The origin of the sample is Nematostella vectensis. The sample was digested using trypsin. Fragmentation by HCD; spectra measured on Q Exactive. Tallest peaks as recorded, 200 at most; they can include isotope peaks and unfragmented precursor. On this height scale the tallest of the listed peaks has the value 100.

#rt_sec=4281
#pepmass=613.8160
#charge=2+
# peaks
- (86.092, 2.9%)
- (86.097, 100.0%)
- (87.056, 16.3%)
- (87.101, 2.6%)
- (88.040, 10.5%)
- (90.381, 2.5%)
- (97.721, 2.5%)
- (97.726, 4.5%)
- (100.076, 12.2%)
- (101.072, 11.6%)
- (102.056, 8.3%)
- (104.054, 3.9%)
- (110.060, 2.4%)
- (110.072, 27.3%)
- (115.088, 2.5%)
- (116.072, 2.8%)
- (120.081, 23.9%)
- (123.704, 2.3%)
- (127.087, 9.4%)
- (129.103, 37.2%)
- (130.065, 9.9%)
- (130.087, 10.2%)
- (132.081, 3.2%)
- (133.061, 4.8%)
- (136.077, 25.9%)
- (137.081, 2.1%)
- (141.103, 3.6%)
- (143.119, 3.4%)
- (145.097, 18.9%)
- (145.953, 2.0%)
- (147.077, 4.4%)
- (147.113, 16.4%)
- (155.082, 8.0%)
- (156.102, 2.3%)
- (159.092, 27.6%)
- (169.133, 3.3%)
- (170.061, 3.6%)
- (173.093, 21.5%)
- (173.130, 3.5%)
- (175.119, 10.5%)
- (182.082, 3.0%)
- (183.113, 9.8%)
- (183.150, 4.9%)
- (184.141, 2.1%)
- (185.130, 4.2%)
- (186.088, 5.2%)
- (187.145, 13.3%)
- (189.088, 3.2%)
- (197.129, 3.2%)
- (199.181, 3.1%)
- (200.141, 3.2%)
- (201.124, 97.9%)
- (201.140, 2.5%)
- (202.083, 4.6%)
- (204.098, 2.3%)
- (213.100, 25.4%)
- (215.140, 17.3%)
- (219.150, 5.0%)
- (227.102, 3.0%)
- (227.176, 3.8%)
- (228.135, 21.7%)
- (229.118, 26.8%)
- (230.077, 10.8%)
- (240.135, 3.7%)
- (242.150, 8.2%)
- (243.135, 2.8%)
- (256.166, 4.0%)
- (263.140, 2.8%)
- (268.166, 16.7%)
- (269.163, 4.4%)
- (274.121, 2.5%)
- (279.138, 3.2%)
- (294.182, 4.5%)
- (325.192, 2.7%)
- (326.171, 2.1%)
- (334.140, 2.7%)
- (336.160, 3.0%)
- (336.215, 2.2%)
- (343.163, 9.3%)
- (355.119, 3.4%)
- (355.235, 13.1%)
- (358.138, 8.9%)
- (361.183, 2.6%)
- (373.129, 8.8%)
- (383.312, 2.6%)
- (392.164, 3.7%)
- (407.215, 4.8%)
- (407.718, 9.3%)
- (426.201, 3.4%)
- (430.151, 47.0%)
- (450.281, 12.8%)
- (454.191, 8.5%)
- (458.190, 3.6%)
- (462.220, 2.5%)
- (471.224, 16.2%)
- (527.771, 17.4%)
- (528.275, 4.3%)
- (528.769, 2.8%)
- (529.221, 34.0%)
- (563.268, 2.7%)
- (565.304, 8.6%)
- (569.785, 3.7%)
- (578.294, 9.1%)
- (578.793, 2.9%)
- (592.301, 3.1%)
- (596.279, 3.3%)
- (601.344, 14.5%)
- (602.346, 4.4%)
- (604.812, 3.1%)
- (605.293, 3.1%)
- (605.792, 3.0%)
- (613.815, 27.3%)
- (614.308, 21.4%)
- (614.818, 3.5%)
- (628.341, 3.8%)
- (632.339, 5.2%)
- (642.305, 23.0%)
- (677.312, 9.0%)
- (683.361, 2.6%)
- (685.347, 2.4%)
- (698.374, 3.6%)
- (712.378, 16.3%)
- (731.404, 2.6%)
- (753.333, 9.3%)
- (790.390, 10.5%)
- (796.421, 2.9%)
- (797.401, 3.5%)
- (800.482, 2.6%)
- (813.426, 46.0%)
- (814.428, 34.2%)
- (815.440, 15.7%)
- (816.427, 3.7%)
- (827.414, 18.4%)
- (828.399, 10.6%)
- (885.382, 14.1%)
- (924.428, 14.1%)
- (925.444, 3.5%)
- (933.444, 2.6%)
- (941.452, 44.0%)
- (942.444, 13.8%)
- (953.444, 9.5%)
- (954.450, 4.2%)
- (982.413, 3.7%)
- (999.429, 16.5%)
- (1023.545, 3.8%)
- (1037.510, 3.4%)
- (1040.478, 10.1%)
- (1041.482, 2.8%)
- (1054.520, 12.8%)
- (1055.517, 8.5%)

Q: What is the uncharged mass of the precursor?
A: Take the m/z, subtract 1.00728, multiply what remains by 2, and you get 1225.617 Da.

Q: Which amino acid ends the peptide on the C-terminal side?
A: Lysine [K].

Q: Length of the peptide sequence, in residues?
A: It contains 10 residues.

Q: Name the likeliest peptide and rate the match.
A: ATLNDFDRFK
Est. probability: 99%
Other contenders: n/a

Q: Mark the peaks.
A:
- imm L/I, 86.097
- imm N, 87.056
- imm L/I 13C, 87.101
- imm D, 88.040
- imm F, 120.081
- y_1-H2O, 129.103
- y_1-NH3, 130.087
- a_2, 145.097
- y_1, 147.113
- b_2-H2O, 155.082
- b_2, 173.093
- b_3-H2O, 268.166
- y_2, 294.182
- int LND, 343.163
- y_3, 450.281
- y_7-H2O²⁺, 462.220
- y_7²⁺, 471.224
- y_8²⁺, 527.771
- y_8²⁺ 13C, 528.275
- y_4, 565.304
- y_9-NH3²⁺, 569.785
- y_9²⁺, 578.294
- y_9²⁺ 13C, 578.793
- p-H2O²⁺, 604.812
- p-NH3²⁺, 605.293
- p-NH3²⁺ 13C, 605.792
- p²⁺, 613.815
- y_5, 712.378
- y_6, 827.414
- y_7-NH3, 924.428
- b_8, 933.444
- y_7, 941.452
- y_8-NH3, 1037.510
- y_8, 1054.520
- y_8 13C, 1055.517

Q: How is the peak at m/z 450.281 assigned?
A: m/z 450.281 is y_3: the last 3 residues (RFK), charge 1+.

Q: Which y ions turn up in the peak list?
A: y1, y2, y3, y4, y5, y6, y7, y8 and y9.

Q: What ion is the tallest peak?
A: The m/z 86.097 peak is imm L/I, meaning the immonium ion of leucine or isoleucine.

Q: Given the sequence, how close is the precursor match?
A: With a calculated m/z of 613.8118, the error comes to +6.8 ppm.